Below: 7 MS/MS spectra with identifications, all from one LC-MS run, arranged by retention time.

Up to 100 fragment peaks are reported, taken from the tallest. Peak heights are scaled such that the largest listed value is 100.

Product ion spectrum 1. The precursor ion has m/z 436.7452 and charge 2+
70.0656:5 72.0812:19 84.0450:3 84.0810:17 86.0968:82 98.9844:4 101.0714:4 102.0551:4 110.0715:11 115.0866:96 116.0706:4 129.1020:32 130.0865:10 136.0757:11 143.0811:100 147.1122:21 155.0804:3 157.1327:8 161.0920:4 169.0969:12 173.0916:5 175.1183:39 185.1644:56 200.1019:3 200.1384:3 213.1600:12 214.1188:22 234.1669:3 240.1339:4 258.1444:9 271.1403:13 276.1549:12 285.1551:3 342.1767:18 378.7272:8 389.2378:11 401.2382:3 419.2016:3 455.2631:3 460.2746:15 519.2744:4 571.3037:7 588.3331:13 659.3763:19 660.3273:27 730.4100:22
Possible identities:
#1 AAAAQAIEK, almost certain
Mods: none | Molecular formula: C37H65N11O13 | Bond coverage: 7 of 8 | Source protein: Glutamine synthetase (A0A7M7T9S9) | Species: Nasonia vitripennis | Measured neutral mass: 871.476 Da | Order not fixed by the main ion series: none
Fragment ions:
mz,ion
84.0450,immonium E-18
84.0810,immonium K-17
86.0968,immonium L/I
101.0714,immonium Q
102.0551,immonium E
115.0866,a2
129.1020,y1-18
130.0865,y1-17
143.0811,b2
147.1122,y1
200.1019,int AQ
214.1188,b3
258.1444,y2-18
271.1403,int AAQ
276.1549,y2
285.1551,b4
342.1767,int AAAQ
389.2378,y3
460.2746,y4
571.3037,y5-17
588.3331,y5
659.3763,y6
730.4100,y7

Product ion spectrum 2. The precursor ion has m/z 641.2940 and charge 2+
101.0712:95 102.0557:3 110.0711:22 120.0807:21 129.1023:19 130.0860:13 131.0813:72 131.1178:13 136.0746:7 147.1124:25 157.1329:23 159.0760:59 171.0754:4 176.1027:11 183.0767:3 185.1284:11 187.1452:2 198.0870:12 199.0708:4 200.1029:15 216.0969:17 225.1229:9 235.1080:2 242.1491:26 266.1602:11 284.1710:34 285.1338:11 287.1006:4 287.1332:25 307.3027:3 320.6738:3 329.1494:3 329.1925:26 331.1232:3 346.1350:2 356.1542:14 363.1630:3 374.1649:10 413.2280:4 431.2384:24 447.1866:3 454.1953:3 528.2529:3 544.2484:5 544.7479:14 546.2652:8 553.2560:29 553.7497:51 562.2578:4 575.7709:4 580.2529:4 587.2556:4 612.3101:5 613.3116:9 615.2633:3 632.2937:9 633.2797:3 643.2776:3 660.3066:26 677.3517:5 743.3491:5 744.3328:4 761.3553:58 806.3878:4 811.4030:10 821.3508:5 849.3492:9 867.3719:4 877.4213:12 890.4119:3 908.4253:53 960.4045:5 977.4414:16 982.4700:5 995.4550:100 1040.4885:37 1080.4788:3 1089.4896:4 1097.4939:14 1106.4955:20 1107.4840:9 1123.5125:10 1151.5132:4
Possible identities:
#1 SAQSFTNDFHK, almost certain
Mods: none | Molecular formula: C56H80N16O19 | Bond coverage: 9 of 10 | Measured neutral mass: 1280.573 Da | Order not fixed by the main ion series: S1-A2
Fragment ions:
mz,ion
101.0712,immonium Q
110.0711,immonium H
120.0807,immonium F
129.1023,y1-18
130.0860,y1-17
131.0813,a2
147.1124,y1
159.0760,b2
198.0870,int QS-18
200.1029,int AQ
216.0969,int QS
235.1080,int SF
266.1602,y2-18
284.1710,y2
285.1338,int FH
287.1332,b3
331.1232,int TND
356.1542,b4-18
363.1630,int QSF
374.1649,b4
413.2280,y3-18
431.2384,y3
528.2529,y4-18
546.2652,y4
553.2560,y9-18(2+)
553.7497,y9-17(2+)
562.2578,y9(2+)
632.2937,parent-18(2+)
643.2776,y5-17
660.3066,y5
743.3491,y6-18
744.3328,y6-17
761.3553,y6
890.4119,y7-18
908.4253,y7
977.4414,y8-18
995.4550,y8
1106.4955,y9-17
1123.5125,y9

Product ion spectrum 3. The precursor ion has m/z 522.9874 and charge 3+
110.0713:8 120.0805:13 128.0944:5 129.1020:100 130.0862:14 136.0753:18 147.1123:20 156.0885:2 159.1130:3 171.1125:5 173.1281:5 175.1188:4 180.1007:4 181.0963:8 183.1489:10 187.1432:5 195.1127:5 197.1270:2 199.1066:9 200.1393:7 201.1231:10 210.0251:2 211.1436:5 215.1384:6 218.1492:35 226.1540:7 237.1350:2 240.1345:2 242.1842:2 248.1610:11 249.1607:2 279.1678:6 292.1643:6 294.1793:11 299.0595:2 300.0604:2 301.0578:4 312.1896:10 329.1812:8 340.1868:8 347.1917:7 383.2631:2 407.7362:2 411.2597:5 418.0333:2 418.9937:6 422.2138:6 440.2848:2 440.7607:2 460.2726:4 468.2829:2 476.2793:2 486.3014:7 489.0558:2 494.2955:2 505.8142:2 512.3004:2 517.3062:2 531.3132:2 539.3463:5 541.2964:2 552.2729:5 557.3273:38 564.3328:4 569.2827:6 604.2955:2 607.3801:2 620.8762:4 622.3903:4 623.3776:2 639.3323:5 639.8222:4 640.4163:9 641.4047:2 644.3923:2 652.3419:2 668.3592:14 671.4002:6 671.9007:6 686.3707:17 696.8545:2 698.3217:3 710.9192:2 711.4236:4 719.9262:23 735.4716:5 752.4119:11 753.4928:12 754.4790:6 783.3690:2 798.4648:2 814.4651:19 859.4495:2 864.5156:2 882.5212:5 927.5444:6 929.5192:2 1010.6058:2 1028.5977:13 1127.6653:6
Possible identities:
#1 KPTIVTIKEPIEAK, almost certain
Mods: none | Molecular formula: C72H127N17O21 | Bond coverage: 13 of 13 | Measured neutral mass: 1565.940 Da | Order not fixed by the main ion series: none
Fragment ions:
mz,ion
129.1020,y1-18
130.0862,y1-17
147.1123,y1
171.1125,int PT-28
181.0963,int PT-18
183.1489,int PI-28
187.1432,int TI-28
197.1270,int TI-18
199.1066,int PT
200.1393,y2-18
201.1231,y2-17
211.1436,int PI
215.1384,int TI
218.1492,y2
226.1540,b2
242.1842,int IK
279.1678,y5(2+)
312.1896,b6-17(2+)
329.1812,y3-18
340.1868,int EPI
347.1917,y3
407.7362,y7(2+)
411.2597,int PTIV
440.2848,b4
460.2726,y4
468.2829,int IKEP
505.8142,b9(2+)
517.3062,parent-17(3+)
557.3273,y5
564.3328,y10(2+)
620.8762,y11(2+)
622.3903,b6-18
623.3776,b6-17
668.3592,y6-18
671.4002,y12(2+)
671.9007,y12(2+) M+1
686.3707,y6
710.9192,b13(2+)
719.9262,y13(2+)
735.4716,b7-18
814.4651,y7
927.5444,y8
1028.5977,y9
1127.6653,y10

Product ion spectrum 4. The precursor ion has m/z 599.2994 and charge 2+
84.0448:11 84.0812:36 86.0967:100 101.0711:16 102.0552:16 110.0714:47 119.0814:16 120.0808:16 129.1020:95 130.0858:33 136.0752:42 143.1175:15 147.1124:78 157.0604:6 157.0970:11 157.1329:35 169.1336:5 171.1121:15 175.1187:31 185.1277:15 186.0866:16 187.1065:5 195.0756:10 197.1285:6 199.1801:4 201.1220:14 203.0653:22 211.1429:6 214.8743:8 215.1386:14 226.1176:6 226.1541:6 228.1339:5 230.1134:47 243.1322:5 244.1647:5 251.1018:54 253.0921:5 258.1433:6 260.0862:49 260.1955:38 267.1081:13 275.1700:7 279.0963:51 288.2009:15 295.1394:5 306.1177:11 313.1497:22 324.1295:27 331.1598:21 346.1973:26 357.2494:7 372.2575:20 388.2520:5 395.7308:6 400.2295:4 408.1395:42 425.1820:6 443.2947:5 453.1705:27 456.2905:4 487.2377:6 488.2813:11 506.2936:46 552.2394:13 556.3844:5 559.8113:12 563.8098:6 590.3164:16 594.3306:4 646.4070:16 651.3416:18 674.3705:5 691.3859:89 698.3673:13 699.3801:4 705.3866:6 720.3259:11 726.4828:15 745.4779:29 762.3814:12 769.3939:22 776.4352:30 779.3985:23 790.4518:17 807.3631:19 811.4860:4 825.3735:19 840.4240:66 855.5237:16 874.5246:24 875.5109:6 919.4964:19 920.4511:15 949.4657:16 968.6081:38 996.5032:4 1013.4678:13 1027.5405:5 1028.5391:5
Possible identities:
#1 AISM[+15.9949]QYAELR, almost certain
Mods: oxidation on M4 | Molecular formula: C51H84N14O17S | Bond coverage: 6 of 9 | Measured neutral mass: 1196.584 Da | Order not fixed by the main ion series: A1-I2, S3-M4, A7-E8
Fragment ions:
mz,ion
84.0448,immonium E-18
86.0967,immonium L/I
101.0711,immonium Q
102.0552,immonium E
136.0752,immonium Y
157.1329,a2
175.1187,y1
185.1277,b2
244.1647,a3
288.2009,y2
488.2813,y4
651.3416,y5
762.3814,y6-17
779.3985,y6
949.4657,y8-64
1013.4678,y8
Another precursor seems to contribute: ADHEVSVSILK/2 at m/z 599.33, with y1 147.1124, y2 260.1955, b3 324.1295, b4 453.1705, b5 552.2394, y6 646.4070, y7 745.4779, b8 825.3735, y8 874.5246

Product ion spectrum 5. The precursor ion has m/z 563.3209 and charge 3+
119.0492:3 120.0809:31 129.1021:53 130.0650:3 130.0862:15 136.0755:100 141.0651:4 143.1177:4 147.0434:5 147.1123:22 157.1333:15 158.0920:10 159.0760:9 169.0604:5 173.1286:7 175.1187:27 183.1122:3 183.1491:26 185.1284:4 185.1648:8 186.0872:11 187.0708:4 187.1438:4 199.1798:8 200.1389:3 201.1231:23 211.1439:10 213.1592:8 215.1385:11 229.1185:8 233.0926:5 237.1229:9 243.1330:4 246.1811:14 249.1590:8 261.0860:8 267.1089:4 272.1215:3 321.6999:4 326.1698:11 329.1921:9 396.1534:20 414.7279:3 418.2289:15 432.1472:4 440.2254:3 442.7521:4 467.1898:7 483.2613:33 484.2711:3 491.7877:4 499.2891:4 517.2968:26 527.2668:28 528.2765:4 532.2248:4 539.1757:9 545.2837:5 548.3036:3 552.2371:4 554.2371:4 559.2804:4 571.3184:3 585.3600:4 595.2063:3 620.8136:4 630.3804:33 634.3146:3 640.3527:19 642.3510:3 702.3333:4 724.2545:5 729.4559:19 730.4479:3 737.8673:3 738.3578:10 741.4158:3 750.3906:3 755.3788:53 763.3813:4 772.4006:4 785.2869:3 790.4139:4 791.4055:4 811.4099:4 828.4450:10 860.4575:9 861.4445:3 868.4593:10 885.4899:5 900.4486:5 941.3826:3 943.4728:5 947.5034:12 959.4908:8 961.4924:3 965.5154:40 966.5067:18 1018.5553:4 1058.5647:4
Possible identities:
#1 KKANEVASMVLVGDVK, almost certain
Mods: none | Molecular formula: C73H130N20O23S | Bond coverage: 11 of 15 | Measured neutral mass: 1686.941 Da | Order not fixed by the main ion series: A3-E5, G13-D14
Fragment ions:
mz,ion
129.1021,b2(2+)
130.0862,y1-17
147.1123,y1
246.1811,y2
272.1215,int VGD
414.7279,b8(2+)
418.2289,y4
499.2891,y5-18
517.2968,y5
571.3184,b5
630.3804,y6
729.4559,y7
741.4158,b7
959.4908,b9
1018.5553,y10
1058.5647,b10

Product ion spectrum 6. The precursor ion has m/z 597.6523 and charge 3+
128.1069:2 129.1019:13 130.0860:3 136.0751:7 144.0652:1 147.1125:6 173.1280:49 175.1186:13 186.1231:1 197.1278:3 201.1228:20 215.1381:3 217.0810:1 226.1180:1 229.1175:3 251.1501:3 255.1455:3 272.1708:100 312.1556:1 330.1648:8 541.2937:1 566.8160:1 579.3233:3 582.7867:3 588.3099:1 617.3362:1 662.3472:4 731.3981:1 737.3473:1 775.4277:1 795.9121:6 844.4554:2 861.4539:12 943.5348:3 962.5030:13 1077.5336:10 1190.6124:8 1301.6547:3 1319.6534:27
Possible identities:
#1 TVEIDTPGQRPPIDPR, highly likely
Mods: none | Molecular formula: C77H127N23O26 | Bond coverage: 6 of 15 | Source protein: Uncharacterized protein (A0A7M7GF75) | Species: Nasonia vitripennis | Measured neutral mass: 1789.935 Da | Order not fixed by the main ion series: T1-V2, I4-D5, P7-D14
Fragment ions:
mz,ion
173.1280,a2
175.1186,y1
201.1228,b2
217.0810,int DT
229.1175,int VE
255.1455,y2-17
272.1708,y2
312.1556,b3-18
330.1648,b3
566.8160,y10(2+)
579.3233,y5-18
617.3362,y11(2+)
731.3981,y13(2+)
795.9121,y14(2+)

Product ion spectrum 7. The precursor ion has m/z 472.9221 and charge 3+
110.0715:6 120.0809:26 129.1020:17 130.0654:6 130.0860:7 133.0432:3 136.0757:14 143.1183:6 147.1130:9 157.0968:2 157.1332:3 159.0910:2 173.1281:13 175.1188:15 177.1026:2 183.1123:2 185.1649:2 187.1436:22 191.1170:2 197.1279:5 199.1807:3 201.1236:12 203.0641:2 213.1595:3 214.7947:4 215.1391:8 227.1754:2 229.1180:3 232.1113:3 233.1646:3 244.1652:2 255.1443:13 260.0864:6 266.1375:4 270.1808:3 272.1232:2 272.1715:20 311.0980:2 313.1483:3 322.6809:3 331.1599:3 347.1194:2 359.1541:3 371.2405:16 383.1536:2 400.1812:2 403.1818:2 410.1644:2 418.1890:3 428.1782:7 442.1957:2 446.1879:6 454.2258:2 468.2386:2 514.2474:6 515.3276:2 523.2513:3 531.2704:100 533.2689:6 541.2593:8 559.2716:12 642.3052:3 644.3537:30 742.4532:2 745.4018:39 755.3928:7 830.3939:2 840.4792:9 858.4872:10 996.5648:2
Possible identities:
#1 LSSDGVLTIC[+57.0215]VPR, almost certain
Mods: carbamidomethylation on C10 | Molecular formula: C60H105N17O20S | Bond coverage: 9 of 12 | Source protein: SHSP domain-containing protein (100118132, A0A7M7G6A0) | Species: Nasonia vitripennis | Measured neutral mass: 1415.744 Da | Order not fixed by the main ion series: L1-S2, S3-D4, G5-V6
Fragment ions:
mz,ion
129.1020,int GV-28
133.0432,immonium C(cam)
157.0968,int GV
173.1281,a2
175.1188,y1
183.1123,b2-18
185.1649,int VL-28
187.1436,int LT-28
197.1279,int VP
201.1236,b2
203.0641,int SD
213.1595,int VL
215.1391,int LT
255.1443,y2-17
260.0864,int SDG
266.1375,y4(2+)
270.1808,int GVL
272.1232,int DGV
272.1715,y2
322.6809,y5(2+)
347.1194,int SSDG
359.1541,int SDGV
371.2405,y3
403.1818,b4
442.1957,b5-18
514.2474,y4-17
531.2704,y4
541.2593,b6-18
559.2716,b6
644.3537,y5
745.4018,y6
755.3928,b8-18
840.4792,y7-18
858.4872,y7
996.5648,y9-18

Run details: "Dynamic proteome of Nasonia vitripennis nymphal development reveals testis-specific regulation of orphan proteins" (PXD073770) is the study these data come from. Organism: Nasonia vitripennis. Proteins were proteolysed with trypsin. Spectra were acquired on Q Exactive HF.